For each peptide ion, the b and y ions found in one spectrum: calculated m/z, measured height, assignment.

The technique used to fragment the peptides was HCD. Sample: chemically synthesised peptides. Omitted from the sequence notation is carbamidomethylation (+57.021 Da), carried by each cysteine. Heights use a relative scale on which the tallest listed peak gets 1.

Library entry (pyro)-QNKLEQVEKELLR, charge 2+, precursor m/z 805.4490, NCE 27
x 175.119; ab 0.48; label y1
x 288.203; ab 0.10; label y2
x 354.177; ab 0.18; label b3
x 401.287; ab 0.36; label y3
x 467.261; ab 0.72; label b4
x 530.330; ab 0.29; label y4
x 572.322; ab 0.07; label y9 2+
x 596.304; ab 0.67; label b5
x 628.864; ab 0.33; label y10 2+
x 658.425; ab 0.55; label y5
x 692.912; ab 0.36; label y11 2+
x 724.362; ab 0.20; label b6
x 787.467; ab 0.87; label y6
x 823.431; ab 0.31; label b7
x 886.536; ab 0.64; label y7
x 952.473; ab 0.21; label b8
x 1014.594; ab 0.88; label y8
x 1080.568; ab 0.12; label b9
x 1143.637; ab 1.00; label y9
x 1209.611; ab 0.15; label b10
x 1256.721; ab 0.34; label y10
x 1322.695; ab 0.09; label b11
x 1435.779; ab 0.18; label b12

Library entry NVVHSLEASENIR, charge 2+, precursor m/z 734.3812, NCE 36
x 175.119; ab 0.16; label y1
x 214.119; ab 0.64; label b2
x 288.203; ab 0.04; label y2
x 313.187; ab 0.15; label b3
x 402.246; ab 0.13; label y3
x 450.246; ab 0.11; label b4
x 531.289; ab 0.04; label y4
x 537.278; ab 0.07; label b5
x 578.291; ab 0.26; label y10 2+
x 618.321; ab 0.11; label y5
x 627.826; ab 0.03; label y11 2+
x 689.358; ab 0.31; label y6
x 779.405; ab 0.02; label b7
x 818.400; ab 0.30; label y7
x 931.484; ab 0.38; label y8
x 1018.516; ab 1.00; label y9
x 1155.575; ab 0.56; label y10
x 1254.644; ab 0.15; label y11

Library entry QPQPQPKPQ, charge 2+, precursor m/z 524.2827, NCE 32
x 147.076; ab 0.10; label y1
x 226.119; ab 0.27; label b2
x 244.129; ab 1.00; label y2
x 347.698; ab 0.18; label y6 2+
x 354.177; ab 0.08; label b3
x 372.224; ab 0.05; label y3
x 402.722; ab 0.12; label b7 2+
x 469.277; ab 0.50; label y4
x 597.336; ab 0.03; label y5
x 694.388; ab 0.43; label y6
x 804.436; ab 0.08; label b7
x 822.447; ab 0.02; label y7

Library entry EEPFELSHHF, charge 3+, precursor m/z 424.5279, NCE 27
x 166.086; ab 0.34; label y1
x 220.606; ab 0.01; label y3 2+
x 259.092; ab 0.11; label b2
x 264.122; ab 0.02; label y4 2+
x 303.145; ab 0.29; label y2
x 320.664; ab 0.04; label y5 2+
x 385.185; ab 0.05; label y6 2+
x 440.204; ab 0.13; label y3
x 458.719; ab 0.28; label y7 2+
x 507.246; ab 1.00; label y8 2+
x 527.236; ab 0.24; label y4
x 632.256; ab 0.01; label b5
x 640.320; ab 0.29; label y5
x 769.363; ab 0.41; label y6
x 916.431; ab 0.31; label y7

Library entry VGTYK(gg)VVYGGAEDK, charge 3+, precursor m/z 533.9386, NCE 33
x 147.113; ab 0.07; label y1
x 157.097; ab 0.11; label b2
x 258.145; ab 0.06; label b3
x 262.140; ab 0.23; label y2
x 332.177; ab 0.02; label b5 2+
x 370.167; ab 0.06; label y7 2+
x 381.711; ab 0.02; label b6 2+
x 391.182; ab 0.09; label y3
x 421.208; ab 0.03; label b4
x 462.219; ab 0.08; label y4
x 519.241; ab 0.23; label y5
x 576.262; ab 0.90; label y6
x 590.304; ab 0.03; label y10 2+
x 663.346; ab 0.24; label b5
x 671.836; ab 0.01; label y11 2+
x 739.326; ab 1.00; label y7
x 762.414; ab 0.41; label b6
x 838.394; ab 0.22; label y8
x 861.483; ab 0.10; label b7
x 937.463; ab 0.09; label y9
x 1179.600; ab 0.02; label y10

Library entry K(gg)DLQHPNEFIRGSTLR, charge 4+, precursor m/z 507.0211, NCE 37
x 175.119; ab 0.09; label y1
x 389.251; ab 0.01; label y3
x 401.748; ab 0.02; label y7 2+
x 430.570; ab 0.10; label y11 3+
x 475.283; ab 0.07; label y8 2+
x 476.257; ab 0.06; label y12 3+
x 533.304; ab 0.05; label y5
x 539.804; ab 0.07; label y9 2+
x 556.637; ab 0.03; label y14 3+
x 594.980; ab 0.10; label y15 3+
x 596.825; ab 0.25; label y10 2+
x 599.315; ab 0.01; label b4
x 645.352; ab 1.00; label y11 2+
x 713.881; ab 0.25; label y12 2+
x 777.910; ab 0.06; label y13 2+
x 834.452; ab 0.03; label y14 2+
x 891.966; ab 0.04; label y15 2+

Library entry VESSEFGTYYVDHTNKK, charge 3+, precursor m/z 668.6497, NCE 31
x 147.113; ab 0.28; label y1
x 229.118; ab 1.00; label b2
x 275.208; ab 0.09; label y2
x 316.150; ab 0.11; label b3
x 389.251; ab 0.08; label y3
x 490.298; ab 0.15; label y4
x 584.293; ab 0.11; label y9 2+
x 627.357; ab 0.52; label y5
x 663.328; ab 0.42; label y11 2+
x 736.862; ab 0.43; label y12 2+
x 742.384; ab 0.35; label y6
x 801.383; ab 0.24; label y13 2+
x 841.453; ab 0.28; label y7
x 844.899; ab 0.16; label y14 2+
x 888.415; ab 0.77; label y15 2+
x 952.937; ab 0.19; label y16 2+
x 1004.516; ab 0.58; label y8
x 1167.579; ab 0.47; label y9
x 1268.627; ab 0.09; label y10
x 1325.648; ab 0.36; label y11
x 1472.717; ab 0.12; label y12

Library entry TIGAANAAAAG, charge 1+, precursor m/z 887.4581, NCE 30
x 147.076; ab 0.03; label y2
x 215.139; ab 0.26; label b2
x 218.114; ab 0.04; label y3
x 272.160; ab 0.43; label b3
x 289.151; ab 0.06; label y4
x 343.198; ab 0.43; label b4
x 360.188; ab 0.04; label y5
x 414.235; ab 0.40; label b5
x 474.231; ab 0.08; label y6
x 528.278; ab 0.30; label b6
x 599.315; ab 1.00; label b7
x 670.352; ab 0.55; label b8
x 673.326; ab 0.05; label y9
x 741.389; ab 0.42; label b9
x 812.426; ab 0.09; label b10

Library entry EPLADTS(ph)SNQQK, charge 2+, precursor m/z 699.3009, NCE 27
x 147.113; ab 0.25; label y1
x 227.103; ab 0.08; label b2
x 275.171; ab 0.20; label y2
x 340.187; ab 0.06; label b3
x 403.230; ab 0.10; label y3
x 411.224; ab 0.11; label b4
x 436.679; ab 0.04; label y7 2+
x 517.273; ab 0.15; label y4
x 529.711; ab 0.20; label y9 2+
x 586.253; ab 0.13; label y10 2+
x 604.305; ab 0.25; label y5
x 634.780; ab 0.30; label y11 2+
x 771.303; ab 0.36; label y6
x 872.351; ab 0.51; label y7
x 987.378; ab 1.00; label y8
x 1058.415; ab 0.60; label y9
x 1171.499; ab 0.23; label y10

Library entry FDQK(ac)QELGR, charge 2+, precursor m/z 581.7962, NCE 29
x 175.119; ab 0.09; label y1
x 232.140; ab 0.64; label y2
x 263.103; ab 0.26; label b2
x 345.224; ab 0.37; label y3
x 386.719; ab 0.06; label y6 2+
x 391.161; ab 0.21; label b3
x 450.749; ab 0.33; label y7 2+
x 474.267; ab 0.54; label y4
x 508.262; ab 0.13; label y8 2+
x 561.267; ab 0.23; label b4
x 602.326; ab 1.00; label y5
x 689.325; ab 0.05; label b5
x 772.431; ab 0.84; label y6
x 818.368; ab 0.06; label b6
x 900.490; ab 0.43; label y7
x 931.452; ab 0.02; label b7
x 1015.517; ab 0.34; label y8

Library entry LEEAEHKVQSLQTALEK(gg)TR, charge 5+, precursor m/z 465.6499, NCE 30
x 175.119; ab 0.09; label y1
x 243.134; ab 0.30; label b2
x 259.656; ab 0.02; label y3 2+
x 276.167; ab 0.29; label y2
x 324.177; ab 0.02; label y4 2+
x 372.177; ab 0.06; label b3
x 380.719; ab 0.15; label y5 2+
x 416.238; ab 0.03; label y6 2+
x 422.223; ab 0.04; label b11 3+
x 443.214; ab 0.02; label b4
x 464.909; ab 0.06; label b12 3+
x 466.762; ab 0.03; label y7 2+
x 498.591; ab 0.03; label b13 3+
x 518.305; ab 0.60; label y3
x 530.791; ab 0.02; label y8 2+
x 532.772; ab 0.03; label b9 2+
x 576.288; ab 0.13; label b10 2+
x 632.830; ab 0.12; label b11 2+
x 647.347; ab 1.00; label y4
x 696.859; ab 0.09; label b12 2+
x 747.383; ab 0.07; label b13 2+
x 760.431; ab 0.56; label y5
x 782.902; ab 0.04; label b14 2+
x 831.468; ab 0.12; label y6
x 932.516; ab 0.03; label y7
x 936.479; ab 0.03; label b8
x 1151.569; ab 0.02; label b10